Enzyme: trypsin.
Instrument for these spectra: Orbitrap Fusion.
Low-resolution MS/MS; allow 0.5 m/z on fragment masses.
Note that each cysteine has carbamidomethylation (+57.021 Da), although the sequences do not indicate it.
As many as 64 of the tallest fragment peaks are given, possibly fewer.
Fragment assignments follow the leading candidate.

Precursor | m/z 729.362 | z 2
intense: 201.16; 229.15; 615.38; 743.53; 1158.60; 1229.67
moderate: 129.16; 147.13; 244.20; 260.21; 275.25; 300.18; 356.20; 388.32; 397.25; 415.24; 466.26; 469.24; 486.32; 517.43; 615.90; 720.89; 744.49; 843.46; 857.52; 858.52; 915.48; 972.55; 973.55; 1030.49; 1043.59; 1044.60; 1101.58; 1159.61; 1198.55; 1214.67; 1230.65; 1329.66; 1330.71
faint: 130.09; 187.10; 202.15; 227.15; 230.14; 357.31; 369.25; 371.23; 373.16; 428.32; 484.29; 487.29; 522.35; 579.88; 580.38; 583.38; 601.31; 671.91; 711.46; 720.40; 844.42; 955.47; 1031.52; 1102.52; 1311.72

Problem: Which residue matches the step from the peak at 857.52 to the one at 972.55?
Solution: The two peaks differ by 115.03; this matches aspartate (D), residue mass 115.03.

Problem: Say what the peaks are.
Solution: y1-H2O (129.16) | y1 (147.13) | a2 (201.16) | b2 (229.15) | y2 (275.25) | b3 (300.18) | y3-NH3 (371.23) | y3 (388.32) | b4-H2O (397.25) | b4 (415.24) | b5-NH3 (469.24) | b5 (486.32) | y4 (517.43) | y9++ (522.35) | y10++ (579.88) | b6-H2O (583.38) | b6 (601.31) | y11++ (615.38) | y12++ (671.91) | precursor-H2O++ (720.40) | y6 (743.53) | y6 M+1 (744.49) | y7 (857.52) | y7 M+1 (858.52) | y8-NH3 (955.47) | y8 (972.55) | y8 M+1 (973.55) | y9 (1043.59) | y9 M+1 (1044.60) | y10 (1158.60) | y10 M+1 (1159.61) | y11 (1229.67) | y11 M+1 (1230.65) | b12 (1311.72)

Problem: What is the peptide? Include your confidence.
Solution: {"DLADADNPEELKK": 0.99}

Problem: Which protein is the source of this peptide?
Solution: Carboxyl transferase (Nmar_0272, A9A340), residues 444 to 456.

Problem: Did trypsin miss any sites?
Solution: Cleavage did not occur after K12; the total is 1.

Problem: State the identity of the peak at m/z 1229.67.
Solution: The m/z 1229.67 peak is y11, meaning the last 11 residues (ADADNPEELKK), charge 1+.

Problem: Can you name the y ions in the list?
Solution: y1, y2, y3, y4, y6, y7, y8, y9, y10, y11 and y12.